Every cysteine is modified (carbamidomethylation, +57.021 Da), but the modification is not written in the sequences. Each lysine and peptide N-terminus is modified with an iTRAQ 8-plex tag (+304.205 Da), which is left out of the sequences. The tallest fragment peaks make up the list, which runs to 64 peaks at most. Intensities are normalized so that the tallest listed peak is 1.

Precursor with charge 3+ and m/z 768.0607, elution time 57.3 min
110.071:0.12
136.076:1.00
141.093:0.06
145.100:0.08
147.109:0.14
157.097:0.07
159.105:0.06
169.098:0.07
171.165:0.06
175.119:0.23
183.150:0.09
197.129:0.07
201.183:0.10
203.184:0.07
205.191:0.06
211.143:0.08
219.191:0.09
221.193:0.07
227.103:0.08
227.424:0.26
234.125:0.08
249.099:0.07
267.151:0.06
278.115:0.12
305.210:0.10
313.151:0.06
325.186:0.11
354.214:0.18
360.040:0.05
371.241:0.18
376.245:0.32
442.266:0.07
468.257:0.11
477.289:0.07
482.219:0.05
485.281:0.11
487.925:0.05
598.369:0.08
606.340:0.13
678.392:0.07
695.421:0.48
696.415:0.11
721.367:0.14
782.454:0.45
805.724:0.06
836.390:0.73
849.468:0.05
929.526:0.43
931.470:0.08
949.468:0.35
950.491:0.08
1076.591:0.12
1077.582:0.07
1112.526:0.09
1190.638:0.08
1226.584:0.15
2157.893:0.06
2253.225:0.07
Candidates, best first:
  ATEN[Deamidated]DIYNFFSPLNPVR (0.99)
Elemental formula: C98[13C]7H156N25[15N]O32; Bond coverage: 15 of 16; Observed mass: 2301.160 Da
Assigned peaks: 136.076 is immonium Y, 175.119 is y1, 183.150 is int PL-CO, 197.129 is int PV, 211.143 is int PL, 278.115 is int YN, 305.210 is tag ion, 325.186 is int PLN, 354.214 is y3-NH3, 371.241 is y3, 376.245 is b1, 468.257 is y4-NH3, 477.289 is b2, 485.281 is y4, 598.369 is y5, 606.340 is b3, 678.392 is y6-NH3, 695.421 is y6, 721.367 is b4, 782.454 is y7, 836.390 is b5, 929.526 is y8, 931.470 is b6-H2O, 949.468 is b6, 1076.591 is y9, 1112.526 is b7, 1190.638 is y10, 1226.584 is b8

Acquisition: In terms of species, the sample is from Capra hircus. Conditions of this sample: strain: Anhui white goat; material: ovary; itraq mix: prepubertal and pubertal ovaries. The digest was prepared with trypsin. Spectrometer: Q Exactive HF.